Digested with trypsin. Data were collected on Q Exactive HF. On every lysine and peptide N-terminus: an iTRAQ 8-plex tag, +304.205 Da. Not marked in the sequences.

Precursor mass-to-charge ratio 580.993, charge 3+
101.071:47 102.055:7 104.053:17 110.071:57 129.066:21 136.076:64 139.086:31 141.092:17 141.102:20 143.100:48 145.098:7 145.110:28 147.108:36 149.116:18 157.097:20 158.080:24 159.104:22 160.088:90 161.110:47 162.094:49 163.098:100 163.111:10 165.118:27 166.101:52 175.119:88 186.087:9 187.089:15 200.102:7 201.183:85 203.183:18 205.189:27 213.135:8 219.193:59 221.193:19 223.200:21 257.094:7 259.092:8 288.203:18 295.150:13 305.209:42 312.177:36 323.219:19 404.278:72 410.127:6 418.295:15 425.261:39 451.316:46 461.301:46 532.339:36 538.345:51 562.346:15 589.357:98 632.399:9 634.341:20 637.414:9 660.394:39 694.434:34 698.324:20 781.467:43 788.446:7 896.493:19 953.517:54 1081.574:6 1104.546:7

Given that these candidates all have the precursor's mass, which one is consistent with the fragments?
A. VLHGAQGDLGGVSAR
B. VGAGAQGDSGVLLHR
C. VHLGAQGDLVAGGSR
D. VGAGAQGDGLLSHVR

B, peptide VGAGAQGDSGVLLHR. The b and y ions that match come to 2 for A, 17 for B, 3 for C and 11 for D.

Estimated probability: 0.99
Annotated peaks: 589.36 (b(4)), 175.12 (y(1)), 404.28 (b(1)), 110.07 (immonium H), 953.52 (y(9)), 538.35 (y(4)), 101.07 (immonium Q), 461.30 (b(2)), 781.47 (y(7)), 660.39 (b(5)), 425.26 (y(3)), 532.34 (b(3)), 312.18 (y(2)), 694.43 (y(6)), 896.49 (y(8)), 295.15 (y(2)-NH3), 637.41 (y(5)), 632.40 (a(5)), 186.09 (internal GAG), 213.14 (y(3)²⁺), 200.10 (internal AGA), 1104.55 (b(10)), 1081.57 (y(10))